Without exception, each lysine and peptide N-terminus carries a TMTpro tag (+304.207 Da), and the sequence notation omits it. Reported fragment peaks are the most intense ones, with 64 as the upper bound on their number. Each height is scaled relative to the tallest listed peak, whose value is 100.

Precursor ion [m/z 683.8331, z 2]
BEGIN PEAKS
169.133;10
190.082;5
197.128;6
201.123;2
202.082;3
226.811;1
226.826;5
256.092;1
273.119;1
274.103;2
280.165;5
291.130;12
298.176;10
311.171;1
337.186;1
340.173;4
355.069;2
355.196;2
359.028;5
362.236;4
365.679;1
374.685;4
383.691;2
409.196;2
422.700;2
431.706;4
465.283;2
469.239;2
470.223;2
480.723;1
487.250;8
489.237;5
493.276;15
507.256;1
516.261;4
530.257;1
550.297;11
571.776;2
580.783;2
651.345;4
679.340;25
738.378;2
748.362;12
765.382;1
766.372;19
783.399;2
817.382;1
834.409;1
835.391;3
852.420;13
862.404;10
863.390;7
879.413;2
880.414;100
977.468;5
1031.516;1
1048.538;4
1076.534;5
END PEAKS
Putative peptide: GMGESNPVTGN - confident
Modifications: only the fixed ones | Molecular formula: C49[13C]7H92N14[15N]2O21S | Calculated mass: 1365.6519 Da | Precursor mass error: -0.2 ppm | Explained intensity: 83% | Backbone bonds with an ion: 9 of 10 | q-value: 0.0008 | Neutral mass: 1365.652 Da | Termini: one end was not made by the enzyme | Residues whose order the peaks leave open: G10-N11
What each peak is:
- int PV-CO, 169.13
- y2, 190.08
- int PV, 197.13
- int VT, 201.12
- int SN, 202.08
- y3-H2O, 273.12
- y3-NH3, 274.10
- int PVT-H2O, 280.17
- y3, 291.13
- int PVT, 298.18
- int NPV, 311.17
- int PVTG, 355.20
- b1, 362.24
- a2, 465.28
- y5-H2O, 469.24
- y5-NH3, 470.22
- y5, 487.25
- b2, 493.28
- b3, 550.30
- a4, 651.35
- b4, 679.34
- a5, 738.38
- b5-H2O, 748.36
- b5, 766.37
- a6, 852.42
- b6-H2O, 862.40
- b6-NH3, 863.39
- b6, 880.41
- b7, 977.47
- a8, 1048.54
- b8, 1076.53

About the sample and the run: The sample was digested using trypsin. The peptides were measured on Orbitrap Fusion Lumos.